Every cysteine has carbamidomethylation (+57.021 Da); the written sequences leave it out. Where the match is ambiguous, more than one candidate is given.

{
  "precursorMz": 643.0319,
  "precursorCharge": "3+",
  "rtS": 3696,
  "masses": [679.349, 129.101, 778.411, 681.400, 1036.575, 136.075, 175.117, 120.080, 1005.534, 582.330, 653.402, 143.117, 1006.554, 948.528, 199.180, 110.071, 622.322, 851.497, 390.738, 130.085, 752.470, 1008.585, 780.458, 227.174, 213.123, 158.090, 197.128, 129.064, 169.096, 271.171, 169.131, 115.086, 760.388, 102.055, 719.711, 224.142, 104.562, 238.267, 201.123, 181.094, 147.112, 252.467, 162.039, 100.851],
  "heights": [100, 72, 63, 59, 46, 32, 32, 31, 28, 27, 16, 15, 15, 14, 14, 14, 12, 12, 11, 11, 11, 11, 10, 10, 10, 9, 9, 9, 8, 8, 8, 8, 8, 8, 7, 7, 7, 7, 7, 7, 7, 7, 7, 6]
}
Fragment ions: {"internal-AG": 129.064, "Y immonium": 136.075, "y1-NH3": 158.090, "internal-VP-CO": 169.131, "y1": 175.117, "internal-VP": 197.128, "b8^2+": 390.738, "b6": 582.330, "y6": 622.322, "a7": 653.402, "y7": 679.349, "b7": 681.400, "a8": 752.470, "y8": 778.411, "b8": 780.458, "b9": 851.497, "y10": 948.528, "y11": 1005.534, "a12": 1008.585, "b12": 1036.575}
Candidate sequences:
* ARVPSAVVAAGGLVGGYGVAR: very strong
Modifications: none
Share of listed intensity explained: 63%
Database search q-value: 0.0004
Taxon: Streptomyces coelicolor

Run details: Biological source: Streptomyces coelicolor A3(2). The sample: strain: A3(2); material: 70S ribosome fraction; genotype: wblC deletion mutant; treatment: tetracycline; dose: 0.25 µg/ml; time: 2 h. The protease used was trypsin. Acquired on Q Exactive with HCD.